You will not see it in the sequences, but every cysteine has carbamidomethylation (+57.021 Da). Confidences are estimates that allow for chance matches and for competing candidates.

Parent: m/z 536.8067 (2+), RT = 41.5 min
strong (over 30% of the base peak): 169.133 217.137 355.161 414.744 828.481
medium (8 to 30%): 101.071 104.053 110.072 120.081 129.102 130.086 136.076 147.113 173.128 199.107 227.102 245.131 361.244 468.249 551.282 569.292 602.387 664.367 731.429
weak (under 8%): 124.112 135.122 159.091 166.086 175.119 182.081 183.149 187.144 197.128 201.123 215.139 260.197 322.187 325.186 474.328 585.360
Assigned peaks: {"217.137": "a2", "414.744": "y7^2", "828.481": "y7", "355.161": "PEQ internal", "731.429": "y6", "147.113": "y1", "129.102": "y1-H2O", "227.102": "PE internal", "602.387": "y5", "199.107": "PE-CO internal", "569.292": "PEQIT internal", "130.086": "y1-NH3", "361.244": "y3", "101.071": "imm Q", "104.053": "imm M", "245.131": "b2", "474.328": "y4", "197.128": "IT-H2O internal", "215.139": "IT internal", "260.197": "y2", "187.144": "IT-CO internal", "585.360": "y5-NH3"}
Peptide call: LMPEQITIK (99%)
Formula: C48H85N11O14S
Matched intensity: 59%
Protein: Titin (Ttn, A2ASS6)
Peptide ends: one end was not made by the enzyme
Order not shown by the fragments: L1-M2

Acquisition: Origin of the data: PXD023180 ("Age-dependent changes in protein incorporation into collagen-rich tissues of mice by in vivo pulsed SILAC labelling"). Species sampled: Mus musculus. Sample details: treatment: pulsed SILAC heavy lysine diet. Enzymatic digestion was performed using trypsin. Fragmentation: HCD.